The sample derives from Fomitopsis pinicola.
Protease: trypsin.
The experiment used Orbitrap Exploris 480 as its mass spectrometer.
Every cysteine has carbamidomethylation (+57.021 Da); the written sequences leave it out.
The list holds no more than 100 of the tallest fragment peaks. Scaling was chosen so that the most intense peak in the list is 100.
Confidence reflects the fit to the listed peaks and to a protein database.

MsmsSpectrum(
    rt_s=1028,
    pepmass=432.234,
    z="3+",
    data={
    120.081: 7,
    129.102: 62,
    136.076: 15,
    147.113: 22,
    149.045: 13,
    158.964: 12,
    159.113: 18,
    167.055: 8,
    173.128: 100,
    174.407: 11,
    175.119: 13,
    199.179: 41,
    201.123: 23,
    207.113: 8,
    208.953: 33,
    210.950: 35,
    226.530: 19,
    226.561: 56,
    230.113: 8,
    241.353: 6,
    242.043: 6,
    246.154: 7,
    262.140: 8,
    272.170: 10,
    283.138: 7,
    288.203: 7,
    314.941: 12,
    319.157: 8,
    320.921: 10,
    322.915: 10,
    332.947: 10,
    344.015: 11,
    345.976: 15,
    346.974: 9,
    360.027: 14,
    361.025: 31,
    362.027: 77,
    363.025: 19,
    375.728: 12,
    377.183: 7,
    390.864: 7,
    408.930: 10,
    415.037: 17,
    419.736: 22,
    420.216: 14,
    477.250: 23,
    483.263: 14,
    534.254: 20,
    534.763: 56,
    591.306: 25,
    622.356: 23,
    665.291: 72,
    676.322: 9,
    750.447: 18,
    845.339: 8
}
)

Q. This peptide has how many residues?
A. Residue count: 11.

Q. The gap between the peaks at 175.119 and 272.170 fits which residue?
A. It works out to 97.051, which fits proline (P) (residue mass 97.053).

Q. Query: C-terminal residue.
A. Residue: arginine (R).

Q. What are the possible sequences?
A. LIDDAQRPNPR
Certainty: confident

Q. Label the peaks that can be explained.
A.
175.119: y1
272.170: y2
483.263: y4
419.736: y7²⁺
477.250: y8²⁺
534.763: y9²⁺
591.306: y10²⁺
199.179: a2

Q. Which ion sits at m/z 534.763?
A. Ion y9²⁺ is the peak at m/z 534.763: the last 9 residues (DDAQRPNPR), charge 2+.